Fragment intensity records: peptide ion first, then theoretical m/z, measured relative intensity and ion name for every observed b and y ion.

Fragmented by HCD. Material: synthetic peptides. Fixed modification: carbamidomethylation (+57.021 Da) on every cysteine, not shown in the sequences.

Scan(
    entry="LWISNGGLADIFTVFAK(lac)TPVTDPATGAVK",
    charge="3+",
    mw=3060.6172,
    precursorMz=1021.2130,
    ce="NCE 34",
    data=[
    (147.113, 19, "y(1)"),
    (300.171, 32, "b(2)"),
    (374.240, 18, "y(4)"),
    (475.287, 10, "y(5)"),
    (643.377, 100, "y(7)"),
    (758.404, 12, "y(8)"),
    (859.452, 33, "y(9)"),
    (1027.521, 20, "b(10)"),
    (1052.559, 10, "b(19)(2+)"),
    (1055.573, 73, "y(11)"),
    (1156.621, 15, "y(12)"),
    (1344.700, 20, "b(25)(2+)"),
    (1427.774, 10, "y(14)")
]
)

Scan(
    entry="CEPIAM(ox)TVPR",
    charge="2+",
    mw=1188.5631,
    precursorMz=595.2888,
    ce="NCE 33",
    data=[
    (175.119, 75, "y(1)"),
    (272.172, 73, "y(2)"),
    (345.684, 4, "y(6)(2+)"),
    (371.240, 12, "y(3)"),
    (402.226, 2, "y(7)(2+)"),
    (450.752, 100, "y(8)(2+)"),
    (472.288, 33, "y(4)"),
    (619.323, 36, "y(5)"),
    (690.360, 100, "y(6)"),
    (803.444, 19, "y(7)"),
    (900.497, 13, "y(8)")
]
)

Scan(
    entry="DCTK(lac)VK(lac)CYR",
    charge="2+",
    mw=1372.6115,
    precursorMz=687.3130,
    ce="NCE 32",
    data=[
    (175.119, 100, "y(1)"),
    (338.182, 65, "y(2)"),
    (349.668, 7, "y(4)(2+)"),
    (438.710, 1, "b(6)(2+)"),
    (498.213, 1, "y(3)"),
    (549.784, 9, "y(7)(2+)"),
    (698.329, 14, "y(4)"),
    (876.413, 2, "b(6)")
]
)

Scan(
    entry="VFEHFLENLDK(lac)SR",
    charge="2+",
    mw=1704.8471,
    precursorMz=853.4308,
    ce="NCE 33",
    data=[
    (175.119, 16, "y(1)"),
    (247.144, 14, "b(2)"),
    (262.151, 6, "y(2)"),
    (376.187, 8, "b(3)"),
    (462.267, 41, "y(3)"),
    (513.246, 30, "b(4)"),
    (577.294, 10, "y(4)"),
    (660.314, 20, "b(5)"),
    (665.841, 35, "y(10)(2+)"),
    (690.378, 9, "y(5)"),
    (730.362, 3, "y(11)(2+)"),
    (773.398, 8, "b(6)"),
    (803.897, 5, "y(12)(2+)"),
    (804.421, 35, "y(6)"),
    (902.441, 9, "b(7)"),
    (933.464, 54, "y(7)"),
    (1016.484, 5, "b(8)"),
    (1046.548, 91, "y(8)"),
    (1193.616, 100, "y(9)"),
    (1244.595, 4, "b(10)"),
    (1330.675, 21, "y(10)"),
    (1459.718, 6, "y(11)")
]
)

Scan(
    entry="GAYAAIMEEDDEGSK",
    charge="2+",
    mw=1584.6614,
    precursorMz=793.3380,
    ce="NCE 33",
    data=[
    (129.066, 100, "b(2)"),
    (147.113, 27, "y(1)"),
    (291.166, 32, "y(3)"),
    (292.129, 37, "b(3)"),
    (363.166, 33, "b(4)"),
    (420.209, 34, "y(4)"),
    (434.203, 70, "b(5)"),
    (650.263, 18, "y(6)"),
    (908.348, 27, "y(8)")
]
)

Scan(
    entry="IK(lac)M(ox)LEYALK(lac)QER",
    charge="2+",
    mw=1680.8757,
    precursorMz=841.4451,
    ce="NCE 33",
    data=[
    (175.119, 28, "y(1)"),
    (304.162, 11, "y(2)"),
    (314.207, 100, "b(2)"),
    (432.220, 23, "y(3)"),
    (461.243, 38, "b(3)"),
    (490.264, 7, "y(7)(2+)"),
    (574.327, 6, "b(4)"),
    (632.336, 32, "y(4)"),
    (689.868, 2, "b(10)(2+)"),
    (703.370, 5, "b(5)"),
    (745.420, 34, "y(5)"),
    (784.903, 2, "y(11)(2+)"),
    (816.457, 54, "y(6)"),
    (866.433, 2, "b(6)"),
    (937.470, 2, "b(7)"),
    (979.521, 94, "y(7)"),
    (1050.554, 1, "b(8)"),
    (1108.563, 76, "y(8)"),
    (1221.647, 87, "y(9)"),
    (1368.683, 37, "y(10)"),
    (1568.799, 2, "y(11)")
]
)